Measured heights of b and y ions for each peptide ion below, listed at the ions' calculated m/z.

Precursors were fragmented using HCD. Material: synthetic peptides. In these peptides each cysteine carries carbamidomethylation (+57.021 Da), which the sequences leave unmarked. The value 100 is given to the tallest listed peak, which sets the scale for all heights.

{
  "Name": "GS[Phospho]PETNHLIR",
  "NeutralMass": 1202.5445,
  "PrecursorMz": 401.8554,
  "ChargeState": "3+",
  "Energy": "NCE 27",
  "msms": {"175.1190": [30, "y1"],"225.0271": [9, "b2"],"269.6766": [29, "y4^2"],"288.2030": [60, "y2"],"326.6981": [7, "y5^2"],"377.2219": [18, "y6^2"],"401.2871": [100, "y3"],"441.7432": [36, "y7^2"],"490.2696": [43, "y8^2"],"538.3460": [12, "y4"],"652.3889": [6, "y5"],"753.4366": [18, "y6"],"882.4792": [7, "y7"]}
}

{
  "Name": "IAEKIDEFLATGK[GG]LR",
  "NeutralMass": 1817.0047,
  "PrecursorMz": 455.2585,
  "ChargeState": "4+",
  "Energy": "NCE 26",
  "msms": {"175.1190": [12, "y1"],"185.1284": [24, "b2"],"265.6741": [15, "y3^2"],"288.2030": [26, "y2"],"294.1848": [12, "y4^2"],"344.7086": [49, "y5^2"],"380.2272": [22, "y6^2"],"400.2134": [6, "b7^2"],"473.7477": [18, "b8^2"],"545.3018": [5, "y13^3"],"555.3501": [4, "b5"],"565.8082": [3, "b10^2"],"568.9808": [35, "y14^3"],"587.3624": [100, "y4"],"688.4100": [93, "y5"],"688.8802": [3, "y11^2"],"759.4471": [63, "y6"],"799.4196": [26, "b7"],"872.5312": [7, "y7"],"946.4880": [81, "b8"],"1059.5721": [6, "b9"]}
}

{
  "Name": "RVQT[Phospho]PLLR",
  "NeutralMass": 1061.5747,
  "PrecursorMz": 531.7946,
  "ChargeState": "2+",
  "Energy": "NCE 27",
  "msms": {"175.1190": [16, "y1"],"256.1768": [4, "b2"],"288.2030": [7, "y2"],"384.2354": [5, "b3"],"498.3398": [100, "y4"],"565.2494": [3, "b4"],"679.3539": [1, "y5"],"775.3862": [8, "b6"],"888.4703": [9, "b7"]}
}

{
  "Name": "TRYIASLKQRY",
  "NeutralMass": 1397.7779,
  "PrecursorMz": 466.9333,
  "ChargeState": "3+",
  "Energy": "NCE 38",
  "msms": {"182.0812": [7, "y1"],"211.1133": [2, "b3^2"],"258.1561": [37, "b2"],"267.6554": [2, "b4^2"],"297.6715": [13, "y4^2"],"303.1739": [32, "b5^2"],"338.1823": [15, "y2"],"346.6899": [3, "b6^2"],"354.2136": [6, "y5^2"],"397.7296": [5, "y6^2"],"421.2194": [56, "b3"],"433.2481": [4, "y7^2"],"466.2408": [100, "y3"],"489.7902": [2, "y8^2"],"531.3087": [1, "b9^2"],"534.3035": [48, "b4"],"571.3218": [1, "y9^2"],"594.3358": [90, "y4"],"605.3406": [37, "b5"],"649.3724": [1, "y10^2"],"692.3726": [40, "b6"],"707.4199": [19, "y5"],"794.4519": [22, "y6"],"805.4567": [5, "b7"],"865.4890": [9, "y7"],"933.5516": [1, "b8"]}
}

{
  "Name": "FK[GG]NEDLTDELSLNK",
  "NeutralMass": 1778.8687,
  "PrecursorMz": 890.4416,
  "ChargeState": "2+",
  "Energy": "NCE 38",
  "msms": {"147.1128": [34, "y1"],"261.1557": [100, "y2"],"374.2398": [34, "y3"],"390.2136": [27, "b2"],"461.2718": [83, "y4"],"504.2565": [22, "b3"],"574.3559": [36, "y5"],"633.2991": [7, "b4"],"703.3985": [24, "y6"],"748.3260": [7, "b5"],"818.4254": [19, "y7"],"861.4101": [7, "b6"],"919.4731": [31, "y8"],"1032.5571": [21, "y9"],"1147.5841": [15, "y10"],"1276.6267": [13, "y11"],"1390.6697": [17, "y12"]}
}

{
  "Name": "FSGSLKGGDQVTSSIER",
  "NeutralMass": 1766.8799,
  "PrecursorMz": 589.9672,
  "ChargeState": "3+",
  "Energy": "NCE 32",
  "msms": {"175.1190": [11, "y1"],"235.1077": [16, "b2"],"304.1616": [5, "y2"],"346.6823": [1, "y6^2"],"379.1612": [1, "b4"],"417.2456": [6, "y3"],"489.2380": [6, "b10^2"],"492.2453": [1, "b5"],"504.2776": [22, "y4"],"589.2960": [7, "b12^2"],"591.3097": [50, "y5"],"620.3402": [1, "b6"],"638.8282": [12, "y12^2"],"692.3574": [100, "y6"],"695.3702": [7, "y13^2"],"734.3832": [1, "b8"],"738.8863": [5, "y14^2"],"767.3970": [26, "y15^2"],"791.4258": [17, "y7"],"810.9130": [26, "y16^2"],"849.4101": [9, "b9"],"919.4843": [6, "y8"],"977.4687": [27, "b10"],"1034.5112": [4, "y9"],"1076.5371": [3, "b11"],"1091.5327": [6, "y10"],"1148.5542": [30, "y11"],"1276.6492": [4, "y12"]}
}

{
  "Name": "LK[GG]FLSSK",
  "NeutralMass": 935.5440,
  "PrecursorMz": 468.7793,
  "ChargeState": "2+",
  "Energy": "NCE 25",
  "msms": {"147.1128": [11, "y1"],"234.1448": [14, "y2"],"321.1768": [33, "y3"],"356.2292": [24, "b2"],"412.2372": [18, "y6^2"],"434.2609": [15, "y4"],"503.2976": [11, "b3"],"581.3293": [100, "y5"],"616.3817": [10, "b4"],"703.4138": [5, "b5"],"790.4457": [4, "b6"],"823.4672": [22, "y6"]}
}

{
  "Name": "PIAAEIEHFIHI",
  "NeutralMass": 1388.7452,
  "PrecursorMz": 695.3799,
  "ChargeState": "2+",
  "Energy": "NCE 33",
  "msms": {"132.1019": [13, "y1"],"211.1441": [94, "b2"],"269.1608": [100, "y2"],"282.1812": [69, "b3"],"353.2183": [23, "b4"],"382.2449": [18, "y3"],"431.2269": [14, "b8^2"],"454.7531": [9, "y7^2"],"482.2609": [30, "b5"],"504.7611": [15, "b9^2"],"529.3133": [12, "y4"],"554.7929": [12, "y9^2"],"590.3115": [34, "y10^2"],"595.3450": [8, "b6"],"629.8326": [18, "b11^2"],"646.8535": [10, "y11^2"],"666.3722": [27, "y5"],"724.3876": [12, "b7"],"795.4148": [23, "y6"],"861.4465": [11, "b8"],"908.4988": [35, "y7"],"1008.5149": [28, "b9"],"1037.5415": [24, "y8"],"1108.5786": [44, "y9"],"1121.5990": [36, "b10"],"1179.6157": [95, "y10"],"1292.6997": [14, "y11"]}
}

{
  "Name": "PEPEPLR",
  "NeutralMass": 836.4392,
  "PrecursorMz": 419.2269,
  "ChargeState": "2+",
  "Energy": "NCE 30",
  "msms": {"175.1190": [9, "y1"],"227.1026": [30, "b2"],"306.1792": [14, "y5^2"],"385.2558": [31, "y3"],"514.2984": [5, "y4"],"611.3511": [100, "y5"],"740.3937": [8, "y6"]}
}

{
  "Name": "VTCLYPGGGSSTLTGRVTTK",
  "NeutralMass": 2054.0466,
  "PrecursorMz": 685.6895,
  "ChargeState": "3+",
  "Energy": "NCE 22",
  "msms": {"201.1234": [8, "b2"],"361.1540": [7, "b3"],"474.2381": [9, "b4"],"637.3014": [15, "b5"],"661.3572": [2, "y14^2"],"709.8835": [100, "y15^2"],"791.4152": [39, "y16^2"],"847.9572": [19, "y17^2"],"927.9725": [21, "y18^2"],"978.4964": [2, "y19^2"]}
}

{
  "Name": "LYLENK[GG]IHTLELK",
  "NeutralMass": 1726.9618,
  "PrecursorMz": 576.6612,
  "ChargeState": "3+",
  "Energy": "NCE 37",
  "msms": {"147.1128": [83, "y1"],"260.1969": [93, "y2"],"277.1547": [76, "b2"],"389.2395": [25, "y3"],"390.2387": [4, "b3"],"502.3235": [23, "y4"],"548.3297": [20, "y8^2"],"603.3712": [54, "y5"],"605.3511": [29, "y9^2"],"669.8724": [29, "y10^2"],"670.3721": [13, "b10^2"],"726.4145": [27, "y11^2"],"740.4301": [100, "y6"],"807.9461": [9, "y12^2"],"853.5142": [50, "y7"],"1095.6521": [14, "y8"],"1209.6949": [23, "y9"],"1338.7375": [10, "y10"],"1339.7368": [6, "b10"]}
}

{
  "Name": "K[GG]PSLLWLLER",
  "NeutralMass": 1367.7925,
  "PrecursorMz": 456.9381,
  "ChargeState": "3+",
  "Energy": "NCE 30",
  "msms": {"175.1190": [23, "y1"],"209.1264": [3, "y3^2"],"265.6685": [6, "y4^2"],"304.1616": [21, "y2"],"340.1979": [7, "b2"],"358.7081": [4, "y5^2"],"417.2456": [100, "y3"],"420.2423": [4, "b6^2"],"427.2299": [5, "b3"],"530.3297": [99, "y4"],"540.3140": [49, "b4"],"653.3981": [71, "b5"],"716.4090": [53, "y5"],"829.4930": [3, "y6"],"839.4774": [25, "b6"],"952.5615": [3, "b7"]}
}

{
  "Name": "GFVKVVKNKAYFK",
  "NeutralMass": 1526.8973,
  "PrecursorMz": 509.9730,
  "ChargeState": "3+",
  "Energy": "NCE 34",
  "msms": {"147.1128": [62, "y1"],"205.0972": [84, "b2"],"294.1812": [44, "y2"],"304.1656": [20, "b3"],"328.6920": [6, "y5^2"],"385.7134": [21, "y6^2"],"432.2605": [9, "b4"],"436.7713": [7, "b8^2"],"449.7609": [19, "y7^2"],"457.2445": [27, "y3"],"499.2951": [26, "y8^2"],"500.8188": [10, "b9^2"],"528.2817": [52, "y4"],"531.3289": [40, "b5"],"536.3373": [8, "b10^2"],"548.8293": [60, "y9^2"],"612.8768": [100, "y10^2"],"617.8690": [11, "b11^2"],"630.3973": [20, "b6"],"656.3766": [28, "y5"],"662.4110": [71, "y11^2"],"691.4032": [13, "b12^2"],"735.9452": [3, "y12^2"],"758.4923": [2, "b7"],"770.4196": [36, "y6"],"872.5353": [2, "b8"],"898.5145": [24, "y7"],"997.5829": [22, "y8"],"1096.6514": [13, "y9"]}
}